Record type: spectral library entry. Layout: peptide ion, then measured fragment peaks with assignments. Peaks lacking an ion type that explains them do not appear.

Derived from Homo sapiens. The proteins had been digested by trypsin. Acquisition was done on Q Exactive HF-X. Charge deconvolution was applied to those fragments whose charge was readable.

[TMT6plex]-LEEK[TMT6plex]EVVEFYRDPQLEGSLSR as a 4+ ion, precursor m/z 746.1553
101.0708 110 Q immonium
102.0548 220 E immonium
120.0806 131 F immonium
136.0755 240 Y immonium
158.0923 107 y1-NH3
175.1188 389 y1
230.1698 568 cleaved tag
245.1241 108 y2-NH3
343.2538 103 b1
519.2880 261 y5
648.3306 121 y6
761.4146 144 y7
986.5256 955 y9
1059.6458 83 a5
1087.6394 362 b5
1186.7075 309 b6
1285.7769 220 b7
1414.8196 524 b8
1561.8883 197 b9
1567.7847 212 y13
1724.9438 106 b10
1881.0516 158 b11
1894.9655 107 y16
1979.0532 232 b12-NH3
1996.0790 999 b12
2221.1899 191 b14
2381.2629 85 y18
2579.3767 142 a18
2607.3718 205 b18
2639.3535 142 y20
Match confidence: 99%